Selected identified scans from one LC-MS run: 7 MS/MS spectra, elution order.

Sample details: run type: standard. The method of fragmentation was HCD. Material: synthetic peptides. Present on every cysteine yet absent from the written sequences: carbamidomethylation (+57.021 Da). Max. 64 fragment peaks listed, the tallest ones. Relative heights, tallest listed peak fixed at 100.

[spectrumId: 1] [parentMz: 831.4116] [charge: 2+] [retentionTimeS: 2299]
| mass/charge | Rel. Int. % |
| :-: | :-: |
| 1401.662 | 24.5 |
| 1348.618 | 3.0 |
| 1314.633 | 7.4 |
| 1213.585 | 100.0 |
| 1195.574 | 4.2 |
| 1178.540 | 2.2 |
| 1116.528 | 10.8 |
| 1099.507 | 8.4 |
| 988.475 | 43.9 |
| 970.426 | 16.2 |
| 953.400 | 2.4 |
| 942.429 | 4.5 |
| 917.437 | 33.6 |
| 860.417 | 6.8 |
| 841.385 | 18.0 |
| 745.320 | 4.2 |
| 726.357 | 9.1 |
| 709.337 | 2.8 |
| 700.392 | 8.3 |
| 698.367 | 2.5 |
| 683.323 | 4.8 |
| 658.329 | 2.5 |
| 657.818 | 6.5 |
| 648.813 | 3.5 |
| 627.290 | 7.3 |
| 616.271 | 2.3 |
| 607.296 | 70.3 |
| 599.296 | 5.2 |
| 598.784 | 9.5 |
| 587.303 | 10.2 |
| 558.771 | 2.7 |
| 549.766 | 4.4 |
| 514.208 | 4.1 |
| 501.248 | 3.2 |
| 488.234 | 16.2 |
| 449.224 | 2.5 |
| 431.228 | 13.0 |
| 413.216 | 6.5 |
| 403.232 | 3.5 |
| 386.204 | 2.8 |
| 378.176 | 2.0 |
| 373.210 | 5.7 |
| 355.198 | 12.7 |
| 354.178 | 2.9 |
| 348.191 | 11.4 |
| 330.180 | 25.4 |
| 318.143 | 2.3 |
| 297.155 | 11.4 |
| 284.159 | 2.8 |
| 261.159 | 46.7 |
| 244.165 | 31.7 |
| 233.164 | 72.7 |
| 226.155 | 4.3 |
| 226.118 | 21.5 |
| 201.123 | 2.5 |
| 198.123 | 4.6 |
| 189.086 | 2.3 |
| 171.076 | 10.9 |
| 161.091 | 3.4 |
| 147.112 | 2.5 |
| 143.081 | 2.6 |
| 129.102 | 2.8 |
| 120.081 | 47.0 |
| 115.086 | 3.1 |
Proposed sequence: FLSTPQAGCLVDEPK [very high]
Precursor error: -2.7 ppm | Cleavages seen: 13 of 14
Ions assigned:
147.112,y1
244.165,y2
373.210,y3
488.234,y4
587.303,y5
700.392,y6
860.417,y7
917.437,y8
988.475,y9
1116.528,y10
558.771,y10(2+)
1213.585,y11
607.296,y11(2+)
1314.633,y12
657.818,y12(2+)
1401.662,y13
261.159,b2
348.191,b3
129.102,y1-H2O
226.155,y2-H2O
355.198,y3-H2O
1099.507,y10-NH3
549.766,y10-H2O(2+)
1195.574,y11-H2O
598.784,y11-NH3(2+)
648.813,y12-H2O(2+)
330.180,b3-H2O
431.228,b4-H2O
233.164,a2
161.091,int. ST-CO
171.076,int. ST-H2O
189.086,int. ST
198.123,int. PQ-CO
201.123,int. LS
226.118,int. PQ
297.155,int. PQA
354.178,int. PQAG
514.208,int. PQAGC
627.290,int. PQAGCL
120.081,F immonium

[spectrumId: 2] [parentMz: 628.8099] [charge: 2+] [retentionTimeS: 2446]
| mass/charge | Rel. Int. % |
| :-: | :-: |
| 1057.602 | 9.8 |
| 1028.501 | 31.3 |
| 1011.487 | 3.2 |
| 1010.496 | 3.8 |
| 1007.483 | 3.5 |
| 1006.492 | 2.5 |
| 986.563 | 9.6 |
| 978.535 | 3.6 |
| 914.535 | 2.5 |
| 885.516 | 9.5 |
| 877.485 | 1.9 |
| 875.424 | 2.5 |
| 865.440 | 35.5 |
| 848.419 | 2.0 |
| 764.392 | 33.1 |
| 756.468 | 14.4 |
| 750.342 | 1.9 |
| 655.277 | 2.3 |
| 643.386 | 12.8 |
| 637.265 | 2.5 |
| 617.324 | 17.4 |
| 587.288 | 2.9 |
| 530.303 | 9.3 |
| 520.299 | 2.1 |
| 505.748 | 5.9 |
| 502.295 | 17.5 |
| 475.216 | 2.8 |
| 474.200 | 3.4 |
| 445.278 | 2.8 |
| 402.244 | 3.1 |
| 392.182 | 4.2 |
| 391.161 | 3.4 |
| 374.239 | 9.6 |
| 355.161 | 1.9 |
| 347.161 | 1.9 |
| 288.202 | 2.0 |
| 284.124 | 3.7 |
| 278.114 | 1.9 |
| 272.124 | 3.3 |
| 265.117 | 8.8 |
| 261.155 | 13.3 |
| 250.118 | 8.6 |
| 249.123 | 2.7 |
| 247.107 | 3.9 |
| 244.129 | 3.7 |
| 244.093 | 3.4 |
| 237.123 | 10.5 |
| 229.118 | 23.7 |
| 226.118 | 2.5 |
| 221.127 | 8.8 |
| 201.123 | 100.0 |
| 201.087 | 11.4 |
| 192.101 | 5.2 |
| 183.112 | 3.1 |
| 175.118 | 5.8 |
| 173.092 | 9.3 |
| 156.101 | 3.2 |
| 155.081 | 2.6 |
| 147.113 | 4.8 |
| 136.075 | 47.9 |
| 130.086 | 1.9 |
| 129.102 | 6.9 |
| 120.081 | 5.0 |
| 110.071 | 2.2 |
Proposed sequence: DIYTFDGALNK [very high]
Precursor error: -2.6 ppm | Cleavages seen: 9 of 10
Ions assigned:
147.113,y1
261.155,y2
374.239,y3
445.278,y4
502.295,y5
617.324,y6
764.392,y7
865.440,y8
1028.501,y9
229.118,b2
392.182,b3
129.102,y1-H2O
130.086,y1-NH3
244.129,y2-NH3
848.419,y8-NH3
1010.496,y9-H2O
505.748,y9-H2O(2+)
475.216,b4-H2O
201.123,a2
221.127,int. TF-CO
237.123,int. YT-CO
244.093,int. DGA
247.107,int. YT-H2O
249.123,int. TF
265.117,int. YT
391.161,int. FDGA
120.081,F immonium
136.075,Y immonium

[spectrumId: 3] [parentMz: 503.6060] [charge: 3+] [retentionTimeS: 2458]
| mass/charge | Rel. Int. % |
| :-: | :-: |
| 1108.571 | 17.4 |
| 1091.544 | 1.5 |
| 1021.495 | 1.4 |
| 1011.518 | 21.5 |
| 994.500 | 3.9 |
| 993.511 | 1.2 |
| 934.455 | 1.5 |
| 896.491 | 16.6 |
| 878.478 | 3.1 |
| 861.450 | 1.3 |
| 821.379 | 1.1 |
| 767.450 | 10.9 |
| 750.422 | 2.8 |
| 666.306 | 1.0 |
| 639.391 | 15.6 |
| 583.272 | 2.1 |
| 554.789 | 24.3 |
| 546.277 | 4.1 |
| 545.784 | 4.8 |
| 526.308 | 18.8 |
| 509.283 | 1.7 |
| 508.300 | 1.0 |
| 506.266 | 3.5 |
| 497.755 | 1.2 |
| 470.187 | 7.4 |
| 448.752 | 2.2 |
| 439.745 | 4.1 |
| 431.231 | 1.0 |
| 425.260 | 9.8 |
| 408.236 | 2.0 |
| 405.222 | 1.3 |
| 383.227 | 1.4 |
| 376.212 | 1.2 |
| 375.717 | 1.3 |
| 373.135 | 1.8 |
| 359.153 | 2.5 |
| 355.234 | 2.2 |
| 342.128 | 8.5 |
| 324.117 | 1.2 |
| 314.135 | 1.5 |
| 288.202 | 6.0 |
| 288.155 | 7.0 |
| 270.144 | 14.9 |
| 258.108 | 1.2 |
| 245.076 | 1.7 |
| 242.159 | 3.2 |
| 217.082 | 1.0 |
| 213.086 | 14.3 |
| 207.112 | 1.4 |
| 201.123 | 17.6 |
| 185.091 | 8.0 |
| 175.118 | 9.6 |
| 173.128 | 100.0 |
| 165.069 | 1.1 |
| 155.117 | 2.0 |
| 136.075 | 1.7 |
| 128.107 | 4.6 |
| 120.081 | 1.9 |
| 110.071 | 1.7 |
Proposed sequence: SLSIPDEQLTHLR [very high]
Precursor error: -2.2 ppm | Cleavages seen: 11 of 12
Ions assigned:
175.118,y1
288.202,y2
425.260,y3
526.308,y4
639.391,y5
767.450,y6
896.491,y7
448.752,y7(2+)
1011.518,y8
506.266,y8(2+)
1108.571,y9
554.789,y9(2+)
201.123,b2
288.155,b3
408.236,y3-NH3
508.300,y4-H2O
509.283,y4-NH3
750.422,y6-NH3
375.717,y6-NH3(2+)
878.478,y7-H2O
439.745,y7-H2O(2+)
993.511,y8-H2O
994.500,y8-NH3
497.755,y8-NH3(2+)
1091.544,y9-NH3
545.784,y9-H2O(2+)
546.277,y9-NH3(2+)
270.144,b3-H2O
383.227,b4-H2O
173.128,a2
185.091,int. PD-CO
213.086,int. PD
217.082,int. DE-CO
245.076,int. DE
258.108,int. EQ
324.117,int. PDE-H2O
342.128,int. PDE
373.135,int. DEQ
470.187,int. PDEQ
583.272,int. PDEQL
110.071,H immonium

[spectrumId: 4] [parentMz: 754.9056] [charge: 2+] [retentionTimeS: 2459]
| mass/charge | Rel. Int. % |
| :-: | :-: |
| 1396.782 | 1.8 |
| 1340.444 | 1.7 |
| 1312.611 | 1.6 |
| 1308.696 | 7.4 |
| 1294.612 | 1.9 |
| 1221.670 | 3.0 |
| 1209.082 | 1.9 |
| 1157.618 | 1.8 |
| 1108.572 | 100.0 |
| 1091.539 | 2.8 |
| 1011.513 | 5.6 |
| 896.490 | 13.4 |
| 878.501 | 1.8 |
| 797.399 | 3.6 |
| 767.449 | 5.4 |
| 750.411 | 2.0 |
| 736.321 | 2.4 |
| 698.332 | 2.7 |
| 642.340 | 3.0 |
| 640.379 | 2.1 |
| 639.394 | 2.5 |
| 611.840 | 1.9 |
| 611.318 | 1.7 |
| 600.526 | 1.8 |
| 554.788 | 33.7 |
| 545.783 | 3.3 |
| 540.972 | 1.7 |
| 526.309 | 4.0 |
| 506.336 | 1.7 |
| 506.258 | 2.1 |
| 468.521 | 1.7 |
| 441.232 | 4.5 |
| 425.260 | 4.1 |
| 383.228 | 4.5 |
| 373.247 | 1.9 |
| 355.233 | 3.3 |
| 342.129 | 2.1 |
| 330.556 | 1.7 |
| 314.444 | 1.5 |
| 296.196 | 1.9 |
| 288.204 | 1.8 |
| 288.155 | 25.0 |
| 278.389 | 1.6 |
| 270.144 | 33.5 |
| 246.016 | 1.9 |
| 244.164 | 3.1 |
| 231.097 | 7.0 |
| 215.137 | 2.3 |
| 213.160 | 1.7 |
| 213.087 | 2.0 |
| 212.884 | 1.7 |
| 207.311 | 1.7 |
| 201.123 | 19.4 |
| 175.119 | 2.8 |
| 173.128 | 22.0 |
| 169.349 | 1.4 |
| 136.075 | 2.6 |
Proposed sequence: SLSIPDEQLTHLR [very high]
Precursor error: -1.9 ppm | Cleavages seen: 11 of 12
Ions assigned:
175.119,y1
288.204,y2
425.260,y3
526.309,y4
639.394,y5
767.449,y6
896.490,y7
1011.513,y8
506.258,y8(2+)
1108.572,y9
554.788,y9(2+)
1221.670,y10
1308.696,y11
201.123,b2
288.155,b3
750.411,y6-NH3
1091.539,y9-NH3
545.783,y9-H2O(2+)
270.144,b3-H2O
383.228,b4-H2O
173.128,a2
213.087,int. PD
215.137,int. LT
342.129,int. PDE

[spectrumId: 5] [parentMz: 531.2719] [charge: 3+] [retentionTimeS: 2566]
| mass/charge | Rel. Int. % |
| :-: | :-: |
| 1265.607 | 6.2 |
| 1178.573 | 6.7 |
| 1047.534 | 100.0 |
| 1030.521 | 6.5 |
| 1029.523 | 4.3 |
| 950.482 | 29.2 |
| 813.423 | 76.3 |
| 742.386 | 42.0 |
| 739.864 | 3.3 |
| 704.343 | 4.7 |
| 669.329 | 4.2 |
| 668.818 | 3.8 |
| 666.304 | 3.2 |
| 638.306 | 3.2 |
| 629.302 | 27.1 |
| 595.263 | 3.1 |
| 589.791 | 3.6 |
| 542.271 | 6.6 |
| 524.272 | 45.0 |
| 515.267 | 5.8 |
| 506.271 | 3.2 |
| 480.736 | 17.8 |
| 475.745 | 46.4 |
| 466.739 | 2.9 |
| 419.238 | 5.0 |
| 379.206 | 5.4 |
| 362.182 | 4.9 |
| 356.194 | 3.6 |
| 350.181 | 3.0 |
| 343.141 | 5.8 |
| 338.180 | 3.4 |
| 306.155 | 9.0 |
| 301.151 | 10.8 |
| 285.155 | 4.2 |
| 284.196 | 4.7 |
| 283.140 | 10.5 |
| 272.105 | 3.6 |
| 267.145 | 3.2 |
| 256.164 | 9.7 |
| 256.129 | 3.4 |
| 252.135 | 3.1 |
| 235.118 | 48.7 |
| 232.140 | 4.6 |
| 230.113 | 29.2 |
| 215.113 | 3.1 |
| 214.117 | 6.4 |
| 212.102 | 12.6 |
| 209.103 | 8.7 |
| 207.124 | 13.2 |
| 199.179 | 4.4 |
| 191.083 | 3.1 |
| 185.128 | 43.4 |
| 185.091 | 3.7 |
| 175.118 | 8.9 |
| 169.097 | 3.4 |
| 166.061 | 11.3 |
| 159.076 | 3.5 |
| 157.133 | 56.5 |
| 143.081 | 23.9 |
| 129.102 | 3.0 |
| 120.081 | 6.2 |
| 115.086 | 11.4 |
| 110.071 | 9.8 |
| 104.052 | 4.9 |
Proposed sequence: IAAASMPHALSYFGR [very high]
Precursor error: -2.4 ppm | Cleavages seen: 14 of 14
Ions assigned:
175.118,y1
232.140,y2
379.206,y3
542.271,y4
629.302,y5
742.386,y6
813.423,y7
950.482,y8
475.745,y8(2+)
1047.534,y9
524.272,y9(2+)
1178.573,y10
589.791,y10(2+)
1265.607,y11
704.343,y13(2+)
739.864,y14(2+)
185.128,b2
256.164,b3
215.113,y2-NH3
362.182,y3-NH3
466.739,y8-H2O(2+)
1029.523,y9-H2O
515.267,y9-H2O(2+)
157.133,a2
115.086,int. AA-CO
143.081,int. AA
159.076,int. AS
207.124,int. PH-CO
209.103,int. HA
212.102,int. AAS-H2O
214.117,int. AAA
230.113,int. AAS
235.118,int. PH
301.151,int. AAAS
306.155,int. PHA
419.238,int. PHAL
506.271,int. PHALS
669.329,int. PHALSY
104.052,M immonium
110.071,H immonium
120.081,F immonium

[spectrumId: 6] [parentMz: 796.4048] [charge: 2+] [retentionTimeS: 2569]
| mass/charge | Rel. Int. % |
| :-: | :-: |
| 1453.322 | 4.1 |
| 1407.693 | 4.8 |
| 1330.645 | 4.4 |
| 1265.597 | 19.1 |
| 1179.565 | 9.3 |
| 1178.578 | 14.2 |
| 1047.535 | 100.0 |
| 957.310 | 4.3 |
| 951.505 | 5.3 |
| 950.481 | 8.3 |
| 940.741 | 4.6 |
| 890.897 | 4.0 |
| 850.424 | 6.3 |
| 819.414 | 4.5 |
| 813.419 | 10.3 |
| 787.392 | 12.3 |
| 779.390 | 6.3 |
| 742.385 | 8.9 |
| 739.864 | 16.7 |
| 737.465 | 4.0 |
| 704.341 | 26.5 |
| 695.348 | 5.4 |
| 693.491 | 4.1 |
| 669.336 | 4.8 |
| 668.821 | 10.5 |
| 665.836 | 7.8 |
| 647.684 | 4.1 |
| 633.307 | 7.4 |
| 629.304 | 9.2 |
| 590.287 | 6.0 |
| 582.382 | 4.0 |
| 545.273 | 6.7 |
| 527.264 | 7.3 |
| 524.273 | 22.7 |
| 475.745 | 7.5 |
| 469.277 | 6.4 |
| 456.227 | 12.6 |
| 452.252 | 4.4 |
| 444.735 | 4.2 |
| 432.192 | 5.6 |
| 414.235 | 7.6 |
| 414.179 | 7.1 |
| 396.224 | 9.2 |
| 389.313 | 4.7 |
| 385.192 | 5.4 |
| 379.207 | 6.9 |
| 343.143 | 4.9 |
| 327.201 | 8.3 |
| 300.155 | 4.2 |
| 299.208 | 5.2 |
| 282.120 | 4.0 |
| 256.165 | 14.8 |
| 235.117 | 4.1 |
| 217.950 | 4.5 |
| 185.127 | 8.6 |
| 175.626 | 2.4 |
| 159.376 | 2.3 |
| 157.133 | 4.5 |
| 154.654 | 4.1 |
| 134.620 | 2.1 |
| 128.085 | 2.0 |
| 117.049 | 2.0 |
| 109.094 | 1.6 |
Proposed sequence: IAAASMPHALSYFGR [very high]
Precursor error: -1.7 ppm | Cleavages seen: 11 of 14
Ions assigned:
379.207,y3
629.304,y5
742.385,y6
813.419,y7
950.481,y8
475.745,y8(2+)
1047.535,y9
524.273,y9(2+)
1178.578,y10
1265.597,y11
633.307,y11(2+)
668.821,y12(2+)
1407.693,y13
704.341,y13(2+)
739.864,y14(2+)
185.127,b2
256.165,b3
327.201,b4
414.235,b5
545.273,b6
779.390,b8
850.424,b9
695.348,y13-H2O(2+)
396.224,b5-H2O
527.264,b6-H2O
157.133,a2
299.208,a4
787.392,prec-H2O(2+)
235.117,int. PH
669.336,int. PHALSY

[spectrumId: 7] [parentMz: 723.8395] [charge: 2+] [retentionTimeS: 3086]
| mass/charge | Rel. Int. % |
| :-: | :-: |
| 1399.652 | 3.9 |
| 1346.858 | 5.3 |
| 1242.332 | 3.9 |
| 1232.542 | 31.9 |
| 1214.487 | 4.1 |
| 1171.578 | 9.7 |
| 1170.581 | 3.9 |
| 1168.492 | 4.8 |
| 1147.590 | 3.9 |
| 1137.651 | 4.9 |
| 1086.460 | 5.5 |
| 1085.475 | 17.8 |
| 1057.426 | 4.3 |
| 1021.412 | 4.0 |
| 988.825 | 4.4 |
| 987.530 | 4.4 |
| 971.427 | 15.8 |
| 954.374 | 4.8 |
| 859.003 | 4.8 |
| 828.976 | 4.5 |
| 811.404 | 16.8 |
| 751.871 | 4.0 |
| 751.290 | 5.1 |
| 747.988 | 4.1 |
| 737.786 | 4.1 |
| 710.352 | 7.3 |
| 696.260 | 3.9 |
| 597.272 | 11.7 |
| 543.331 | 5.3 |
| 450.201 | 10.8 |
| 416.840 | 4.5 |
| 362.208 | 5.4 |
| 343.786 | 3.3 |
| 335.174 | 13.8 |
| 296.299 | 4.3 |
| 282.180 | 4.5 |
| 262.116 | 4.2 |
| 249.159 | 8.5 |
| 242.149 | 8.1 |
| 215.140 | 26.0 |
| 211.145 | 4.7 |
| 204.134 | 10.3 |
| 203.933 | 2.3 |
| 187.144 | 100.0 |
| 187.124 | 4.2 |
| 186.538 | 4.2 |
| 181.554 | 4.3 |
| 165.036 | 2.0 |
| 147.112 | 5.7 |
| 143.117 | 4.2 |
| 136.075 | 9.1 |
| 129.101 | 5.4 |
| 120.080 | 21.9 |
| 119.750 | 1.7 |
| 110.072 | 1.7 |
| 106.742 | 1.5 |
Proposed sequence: TIFNCTLFDMGK [very high]
Precursor error: -2.7 ppm | Cleavages seen: 10 of 11
Ions assigned:
147.112,y1
204.134,y2
335.174,y3
450.201,y4
597.272,y5
710.352,y6
811.404,y7
971.427,y8
1085.475,y9
1232.542,y10
215.140,b2
362.208,b3
129.101,y1-H2O
187.144,a2
262.116,int. FN
120.080,F immonium